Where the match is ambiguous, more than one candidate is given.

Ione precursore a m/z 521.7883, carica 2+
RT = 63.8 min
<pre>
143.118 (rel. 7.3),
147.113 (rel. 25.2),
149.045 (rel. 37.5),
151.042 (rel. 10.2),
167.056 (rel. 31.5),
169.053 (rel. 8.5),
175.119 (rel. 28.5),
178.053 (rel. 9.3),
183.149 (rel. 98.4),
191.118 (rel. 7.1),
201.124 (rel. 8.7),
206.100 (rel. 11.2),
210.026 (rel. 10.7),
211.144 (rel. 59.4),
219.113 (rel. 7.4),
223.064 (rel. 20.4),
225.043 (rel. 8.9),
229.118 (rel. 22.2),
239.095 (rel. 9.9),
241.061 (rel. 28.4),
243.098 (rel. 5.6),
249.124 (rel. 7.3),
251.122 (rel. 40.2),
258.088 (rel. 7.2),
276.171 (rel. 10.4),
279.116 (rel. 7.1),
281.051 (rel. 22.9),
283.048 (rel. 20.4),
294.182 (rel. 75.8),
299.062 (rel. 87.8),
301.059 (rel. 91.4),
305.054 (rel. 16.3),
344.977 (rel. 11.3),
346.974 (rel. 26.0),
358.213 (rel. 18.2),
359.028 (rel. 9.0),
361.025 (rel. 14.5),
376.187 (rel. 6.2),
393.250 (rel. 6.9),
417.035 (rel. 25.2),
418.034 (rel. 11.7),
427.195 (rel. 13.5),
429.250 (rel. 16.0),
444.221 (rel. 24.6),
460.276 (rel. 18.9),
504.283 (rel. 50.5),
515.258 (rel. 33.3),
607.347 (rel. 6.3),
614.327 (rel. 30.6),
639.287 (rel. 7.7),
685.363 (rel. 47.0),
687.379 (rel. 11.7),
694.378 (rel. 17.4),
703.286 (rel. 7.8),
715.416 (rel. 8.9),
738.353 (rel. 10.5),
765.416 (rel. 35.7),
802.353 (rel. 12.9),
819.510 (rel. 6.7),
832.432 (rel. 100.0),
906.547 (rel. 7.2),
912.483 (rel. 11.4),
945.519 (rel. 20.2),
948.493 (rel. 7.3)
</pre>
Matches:
* PLFAVAPGDR (prob. 0.99)
Modified residues: none; Theoretical neutral mass: 1041.5607 Da; Precursor error: +1.3 ppm; Matched intensity: 34%; Backbone bonds with an ion: 7 of 9; From protein: VPS10 domain-containing receptor SorCS1 (Sorcs1, Q9JLC4); Protein positions: 76-85; Order not fixed by the main ion series: P7-D9
Ions assigned:
<pre>
143.118 (rel. 7.3) unknown,
147.113 (rel. 25.2) unknown,
149.045 (rel. 37.5) unknown,
151.042 (rel. 10.2) unknown,
167.056 (rel. 31.5) unknown,
169.053 (rel. 8.5) unknown,
175.119 (rel. 28.5) y1+,
178.053 (rel. 9.3) unknown,
183.149 (rel. 98.4) a2+,
191.118 (rel. 7.1) unknown,
201.124 (rel. 8.7) unknown,
206.100 (rel. 11.2) unknown,
210.026 (rel. 10.7) unknown,
211.144 (rel. 59.4) b2+,
219.113 (rel. 7.4) unknown,
223.064 (rel. 20.4) unknown,
225.043 (rel. 8.9) unknown,
229.118 (rel. 22.2) unknown,
239.095 (rel. 9.9) unknown,
241.061 (rel. 28.4) unknown,
243.098 (rel. 5.6) unknown,
249.124 (rel. 7.3) y5-H2O++,
251.122 (rel. 40.2) unknown,
258.088 (rel. 7.2) unknown,
276.171 (rel. 10.4) unknown,
279.116 (rel. 7.1) unknown,
281.051 (rel. 22.9) unknown,
283.048 (rel. 20.4) unknown,
294.182 (rel. 75.8) unknown,
299.062 (rel. 87.8) unknown,
301.059 (rel. 91.4) unknown,
305.054 (rel. 16.3) unknown,
344.977 (rel. 11.3) unknown,
346.974 (rel. 26.0) unknown,
358.213 (rel. 18.2) b3+,
359.028 (rel. 9.0) unknown,
361.025 (rel. 14.5) unknown,
376.187 (rel. 6.2) unknown,
393.250 (rel. 6.9) unknown,
417.035 (rel. 25.2) unknown,
418.034 (rel. 11.7) unknown,
427.195 (rel. 13.5) y4-NH3+,
429.250 (rel. 16.0) b4+,
444.221 (rel. 24.6) y4+,
460.276 (rel. 18.9) unknown,
504.283 (rel. 50.5) unknown,
515.258 (rel. 33.3) y5+,
607.347 (rel. 6.3) unknown,
614.327 (rel. 30.6) y6+,
639.287 (rel. 7.7) unknown,
685.363 (rel. 47.0) y7+,
687.379 (rel. 11.7) unknown,
694.378 (rel. 17.4) unknown,
703.286 (rel. 7.8) unknown,
715.416 (rel. 8.9) unknown,
738.353 (rel. 10.5) unknown,
765.416 (rel. 35.7) unknown,
802.353 (rel. 12.9) unknown,
819.510 (rel. 6.7) unknown,
832.432 (rel. 100.0) y8+,
906.547 (rel. 7.2) unknown,
912.483 (rel. 11.4) unknown,
945.519 (rel. 20.2) y9+,
948.493 (rel. 7.3) unknown
</pre>

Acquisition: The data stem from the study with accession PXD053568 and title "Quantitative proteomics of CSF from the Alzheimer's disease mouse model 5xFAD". The material is from Mus musculus. Conditions of this sample: material: cerebrospinal fluid. The proteins had been digested by trypsin. The instrument was Q Exactive HF, and the fragmentation method was HCD.